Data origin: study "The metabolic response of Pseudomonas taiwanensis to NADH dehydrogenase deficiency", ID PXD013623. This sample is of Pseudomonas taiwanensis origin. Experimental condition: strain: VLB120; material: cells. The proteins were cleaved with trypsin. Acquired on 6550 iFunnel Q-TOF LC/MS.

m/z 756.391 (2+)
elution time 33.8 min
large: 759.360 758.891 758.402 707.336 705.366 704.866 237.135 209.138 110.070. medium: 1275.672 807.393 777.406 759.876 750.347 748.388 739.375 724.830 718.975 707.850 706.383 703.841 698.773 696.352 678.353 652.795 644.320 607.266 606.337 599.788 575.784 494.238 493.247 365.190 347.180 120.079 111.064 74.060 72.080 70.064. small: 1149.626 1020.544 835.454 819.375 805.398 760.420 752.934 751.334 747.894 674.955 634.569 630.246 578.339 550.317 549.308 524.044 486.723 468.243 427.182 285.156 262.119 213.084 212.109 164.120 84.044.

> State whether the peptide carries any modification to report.
No, nothing to report.

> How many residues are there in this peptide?
It has 12 residues.

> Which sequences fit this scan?
HVQQLVEENFLR, 90%

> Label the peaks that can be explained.
72.080 -> imm V; 84.044 -> imm E-H2O; 110.070 -> imm H; 120.079 -> imm F; 209.138 -> a2; 237.135 -> b2; 347.180 -> b3-H2O; 365.190 -> b3; 493.247 -> b4; 549.308 -> y4; 578.339 -> a5; 606.337 -> b5; 678.353 -> y5; 747.894 -> prec-NH3++; 807.393 -> y6; 1275.672 -> y10

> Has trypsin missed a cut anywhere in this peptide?
None.

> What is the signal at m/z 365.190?
The ion b3 gives the peak at m/z 365.190; it corresponds to the first 3 residues (HVQ), charge 1+.

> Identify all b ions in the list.
b2, b3, b4 and b5.